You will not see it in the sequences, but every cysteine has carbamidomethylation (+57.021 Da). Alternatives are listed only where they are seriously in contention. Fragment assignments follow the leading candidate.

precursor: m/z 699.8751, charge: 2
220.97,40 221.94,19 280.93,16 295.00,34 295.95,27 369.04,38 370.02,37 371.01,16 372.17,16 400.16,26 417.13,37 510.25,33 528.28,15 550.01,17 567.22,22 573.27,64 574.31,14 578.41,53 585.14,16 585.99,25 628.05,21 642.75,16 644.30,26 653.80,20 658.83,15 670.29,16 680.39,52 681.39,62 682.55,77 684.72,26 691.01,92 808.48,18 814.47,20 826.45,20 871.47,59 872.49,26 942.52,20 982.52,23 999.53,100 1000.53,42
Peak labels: 400.16 (b5), 417.13 (y3), 510.25 (b7-H2O), 528.28 (b7), 550.01 (y12 2+), 567.22 (b8-H2O), 578.41 (y13 2+), 628.05 (y14 2+), 644.30 (y6), 680.39 (b9-H2O), 691.01 (parent-H2O 2+), 814.47 (y8), 871.47 (y9), 872.49 (y9 isotope), 942.52 (y10), 982.52 (b13), 999.53 (y11), 1000.53 (y11 isotope)
Peptide: SGVGVGAGLGGGLNQR
Probability correct: 99%
Competing matches: none found
PTMs: none
Monoisotopic mass: 1397.7375 Da
Precursor error: -1.3 ppm
Matched intensity: 52%
Protein match: Transcription factor SOX-2 (Sox2, P48432)
Protein positions: 143-158
Species: Mus musculus
Termini: one end was not made by the enzyme
Order taken from the database: S1-G2, L9-G10, G11-L13, N14-R16

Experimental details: Source species: Mus musculus. Conditions of this sample: strain: E14 embryonic stem cells; material: whole-cell extract; genotype: stable expression of Flag-HA-tagged SOX2; treatment: pull-down bait: Flag-HA-SOX2; extract: tandem affinity purification (anti-Flag M2, anti-HA), SDS-PAGE gel band. enzyme=trypsin. What were the spectra measured on? LTQ Orbitrap Velos Pro. Low-resolution MS/MS; allow 0.5 m/z on fragment masses.